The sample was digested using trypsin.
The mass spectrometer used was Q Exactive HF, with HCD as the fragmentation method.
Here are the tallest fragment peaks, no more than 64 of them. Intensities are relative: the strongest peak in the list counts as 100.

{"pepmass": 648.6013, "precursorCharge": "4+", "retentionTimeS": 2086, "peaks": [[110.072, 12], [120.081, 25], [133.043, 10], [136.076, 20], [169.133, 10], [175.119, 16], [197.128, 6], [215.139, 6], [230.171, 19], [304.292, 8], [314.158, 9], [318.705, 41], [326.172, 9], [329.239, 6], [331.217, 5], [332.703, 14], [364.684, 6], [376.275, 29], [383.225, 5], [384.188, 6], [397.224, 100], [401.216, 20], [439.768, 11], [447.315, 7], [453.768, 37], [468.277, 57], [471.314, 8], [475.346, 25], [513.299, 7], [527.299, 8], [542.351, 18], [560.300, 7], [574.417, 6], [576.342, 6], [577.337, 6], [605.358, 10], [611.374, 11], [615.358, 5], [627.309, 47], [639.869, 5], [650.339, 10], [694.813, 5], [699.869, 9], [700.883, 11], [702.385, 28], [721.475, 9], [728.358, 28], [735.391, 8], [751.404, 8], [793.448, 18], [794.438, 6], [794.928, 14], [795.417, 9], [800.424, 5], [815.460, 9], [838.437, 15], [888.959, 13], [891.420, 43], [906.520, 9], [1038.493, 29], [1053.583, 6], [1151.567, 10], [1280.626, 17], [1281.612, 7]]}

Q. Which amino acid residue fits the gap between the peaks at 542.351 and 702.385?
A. Gap 160.034: cysteine (C) with carbamidomethylation, residue mass 160.031.

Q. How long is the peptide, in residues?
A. It contains 20 residues.

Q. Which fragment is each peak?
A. 133.04 is imm C(cam) | 230.17 is cleaved tag | 329.24 is b1 | 376.28 is y1 | 447.32 is y2 | 471.31 is b3 | 542.35 is b4 | 700.88 is y10++ | 702.39 is b5 | 751.40 is y11++ | 794.93 is y12++ | 815.46 is b6 | 838.44 is y13++ | 888.96 is y14++

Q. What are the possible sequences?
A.
  [TMT6plex]-VAAAC[Carbamidomethyl]LTSSTAERPLEEEAK[TMT6plex] (confidence 0.99)
Probably co-isolated: [TMT6plex]-THPVEIFYTPEPER (3+), giving 175.12 is y1 | 401.22 is y3 | 468.28 is b2 | 627.31 is y5 | 728.36 is y6 | 891.42 is y7 | 906.52 is b6 | 1038.49 is y8 | 1151.57 is y9